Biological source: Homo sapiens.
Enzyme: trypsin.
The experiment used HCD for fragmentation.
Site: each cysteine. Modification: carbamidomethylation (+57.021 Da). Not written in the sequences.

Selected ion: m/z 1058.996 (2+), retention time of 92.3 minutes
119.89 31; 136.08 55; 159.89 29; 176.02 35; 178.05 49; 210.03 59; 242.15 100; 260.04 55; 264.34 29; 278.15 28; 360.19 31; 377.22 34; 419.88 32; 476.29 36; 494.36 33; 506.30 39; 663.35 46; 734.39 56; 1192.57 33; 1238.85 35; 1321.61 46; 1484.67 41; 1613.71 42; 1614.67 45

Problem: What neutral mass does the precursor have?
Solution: It is 2115.977 Da, since (m/z − 1.00728) × 2 gives that value.

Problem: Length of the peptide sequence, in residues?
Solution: A total of 19 residues.

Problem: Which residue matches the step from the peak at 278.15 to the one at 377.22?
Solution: The spacing comes out at 99.07. That corresponds to valine (V), residue mass 99.07.

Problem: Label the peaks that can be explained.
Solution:
242.15  b3
734.39  y7
136.08  immonium Y
663.35  y6
1321.61  y12
1613.71  y14
1484.67  y13
377.22  y3
1192.57  y11
360.19  y3-17
278.15  y2

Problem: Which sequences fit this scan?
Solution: GLAYVEYENESQASQAVMK (0.99)

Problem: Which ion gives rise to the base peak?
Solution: Assignment for m/z 242.15: b3, i.e. the first 3 residues (GLA), charge 1+.

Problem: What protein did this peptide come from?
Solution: Spliceosome associated factor 3, U4/U6 recycling protein (SART3, Q15020), residues 842 to 860.